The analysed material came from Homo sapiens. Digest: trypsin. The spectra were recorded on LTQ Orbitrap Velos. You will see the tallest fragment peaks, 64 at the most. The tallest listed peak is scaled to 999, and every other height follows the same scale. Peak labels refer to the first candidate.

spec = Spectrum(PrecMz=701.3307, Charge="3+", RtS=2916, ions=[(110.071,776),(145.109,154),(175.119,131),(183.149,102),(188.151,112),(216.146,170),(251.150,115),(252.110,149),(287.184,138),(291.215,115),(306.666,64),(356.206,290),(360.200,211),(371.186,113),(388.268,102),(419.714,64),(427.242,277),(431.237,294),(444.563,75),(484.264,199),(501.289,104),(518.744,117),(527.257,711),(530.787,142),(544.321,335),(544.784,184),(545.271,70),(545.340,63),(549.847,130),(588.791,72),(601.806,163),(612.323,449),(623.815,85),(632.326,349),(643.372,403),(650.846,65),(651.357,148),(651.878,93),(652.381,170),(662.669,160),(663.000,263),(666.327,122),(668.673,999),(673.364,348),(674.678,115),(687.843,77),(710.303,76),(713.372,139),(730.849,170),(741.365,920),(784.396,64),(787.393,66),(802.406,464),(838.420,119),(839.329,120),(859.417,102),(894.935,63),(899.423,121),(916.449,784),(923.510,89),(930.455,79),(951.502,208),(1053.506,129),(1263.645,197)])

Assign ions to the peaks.
110.071 -> immonium H; 145.109 -> whole tag; 175.119 -> y1; 188.151 -> a1; 216.146 -> b1; 251.150 -> LH internal; 252.110 -> HN internal; 287.184 -> b2; 356.206 -> b3-H3PO4; 360.200 -> y4; 427.242 -> b4-H3PO4; 431.237 -> y5; 484.264 -> b5-H3PO4; 518.744 -> y10-NH3++; 527.257 -> y10++; 544.321 -> y6; 544.784 -> b10-H3PO4++; 601.806 -> b11-H3PO4++; 612.323 -> b6-H3PO4; 623.815 -> y12-NH3++; 632.326 -> y12++; 666.327 -> b12-H3PO4++; 668.673 -> prec-H3PO4+++; 673.364 -> y7; 687.843 -> y13-H2O++; 710.303 -> b6; 730.849 -> b13-H3PO4++; 741.365 -> b7-H3PO4; 784.396 -> y8-H2O; 787.393 -> b14-H3PO4++; 802.406 -> y8; 838.420 -> b8-H3PO4; 859.417 -> y17-H3PO4++; 894.935 -> y18-H3PO4++; 899.423 -> y9-NH3; 916.449 -> y9; 951.502 -> b9-H3PO4; 1053.506 -> y10; 1263.645 -> y12

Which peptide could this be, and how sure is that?
[iTRAQ4plex]-AAS[Phospho]AGQEPLHNEELAGAGR (99%)

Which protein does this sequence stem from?
DDRGK domain-containing protein 1 (DDRGK1, Q96HY6), residues 28 to 46.

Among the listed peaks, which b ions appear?
b1, b2 and b6.